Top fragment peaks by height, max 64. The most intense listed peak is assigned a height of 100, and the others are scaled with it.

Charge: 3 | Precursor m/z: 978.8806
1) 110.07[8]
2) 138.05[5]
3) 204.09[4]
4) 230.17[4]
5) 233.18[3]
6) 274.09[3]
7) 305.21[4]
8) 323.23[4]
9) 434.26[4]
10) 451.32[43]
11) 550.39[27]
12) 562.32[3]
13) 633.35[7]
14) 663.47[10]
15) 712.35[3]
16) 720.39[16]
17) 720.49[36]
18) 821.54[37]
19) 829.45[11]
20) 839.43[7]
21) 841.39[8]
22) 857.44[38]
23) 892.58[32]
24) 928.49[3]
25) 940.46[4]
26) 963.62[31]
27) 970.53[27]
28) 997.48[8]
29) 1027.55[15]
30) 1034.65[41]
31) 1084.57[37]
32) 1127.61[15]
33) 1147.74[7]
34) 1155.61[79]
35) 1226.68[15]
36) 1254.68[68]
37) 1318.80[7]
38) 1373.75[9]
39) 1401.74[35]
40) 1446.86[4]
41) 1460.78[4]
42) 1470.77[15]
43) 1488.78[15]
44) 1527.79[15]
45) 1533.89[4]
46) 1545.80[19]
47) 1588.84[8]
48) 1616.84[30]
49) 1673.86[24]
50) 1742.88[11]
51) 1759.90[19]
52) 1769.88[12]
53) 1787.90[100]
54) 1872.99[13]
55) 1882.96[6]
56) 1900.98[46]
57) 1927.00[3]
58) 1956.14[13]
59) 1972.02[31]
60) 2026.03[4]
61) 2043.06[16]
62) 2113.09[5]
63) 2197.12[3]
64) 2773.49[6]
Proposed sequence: [TMTpro]-EQASHLGGAVFSGAGNIAAATGLVK[TMTpro] (almost certain, 99%)
Monoisotopic mass: 2933.6220 Da
Precursor mass error: -0.7 ppm
Intensity explained: 92%
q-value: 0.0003
Protein: Beta-synuclein (Sncb, Q63754)
Order taken from the database: none
Annotation: immonium H 110.07, cleaved tag 305.21, b1 434.26, y1 451.32, y2 550.39, b2 562.32, b3 633.35, y3 663.47, b4 720.39, y4 720.49, y5 821.54, a5 829.45, b5-H2O 839.43, b5 857.44, y6 892.58, y7 963.62, b6 970.53, b7 1027.55, y8 1034.65, b8 1084.57, a9 1127.61, y9 1147.74, b9 1155.61, a10 1226.68, b10 1254.68, y11 1318.80, a11 1373.75, b11 1401.74, y13 1446.86, a12 1460.78, b12-H2O 1470.77, b12 1488.78, b13-H2O 1527.79, y14 1533.89, b13 1545.80, a14 1588.84, b14 1616.84, b15 1673.86, a16 1759.90, b16-H2O 1769.88, b16 1787.90, a17 1872.99, b17-H2O 1882.96, b17 1900.98, b18 1972.02, b19-NH3 2026.03, b19 2043.06, b21-H2O 2197.12

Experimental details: The analysed material came from Rattus norvegicus. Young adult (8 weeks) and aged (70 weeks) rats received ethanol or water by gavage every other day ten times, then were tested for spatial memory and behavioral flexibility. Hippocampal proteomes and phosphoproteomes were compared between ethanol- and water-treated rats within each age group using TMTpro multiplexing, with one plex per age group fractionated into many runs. The sample: material: hippocampus; time: aged (70 weeks old at start); tmt mix: ethanol gavage and water gavage rats; fraction: 15. Digestion: trypsin. The peptides were measured on Q Exactive HF.